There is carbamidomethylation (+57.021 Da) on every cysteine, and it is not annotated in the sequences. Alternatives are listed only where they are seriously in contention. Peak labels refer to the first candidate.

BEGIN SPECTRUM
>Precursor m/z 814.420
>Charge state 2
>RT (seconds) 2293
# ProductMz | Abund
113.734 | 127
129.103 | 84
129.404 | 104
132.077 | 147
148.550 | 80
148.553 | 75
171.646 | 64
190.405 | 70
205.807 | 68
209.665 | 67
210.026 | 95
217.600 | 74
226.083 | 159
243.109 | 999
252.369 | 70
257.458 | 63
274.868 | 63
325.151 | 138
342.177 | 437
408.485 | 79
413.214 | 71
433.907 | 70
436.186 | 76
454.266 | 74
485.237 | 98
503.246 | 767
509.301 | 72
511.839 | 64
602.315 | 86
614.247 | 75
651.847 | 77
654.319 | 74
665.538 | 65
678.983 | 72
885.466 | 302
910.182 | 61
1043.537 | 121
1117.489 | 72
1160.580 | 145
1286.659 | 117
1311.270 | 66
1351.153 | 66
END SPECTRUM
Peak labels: y1-H2O at 129.103 | b2-NH3 at 226.083 | b2 at 243.109 | b3-NH3 at 325.151 | b3 at 342.177 | y5-H2O at 485.237 | y5 at 503.246 | y6 at 602.315 | b7-H2O at 654.319 | y9 at 885.466 | y11 at 1043.537 | y14 at 1286.659
Best candidate: NQVTAASAP[+15.9949]AVVPSGDK, 0.35

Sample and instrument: The protein sample was treated with trypsin for digestion. The instrument used was Q Exactive.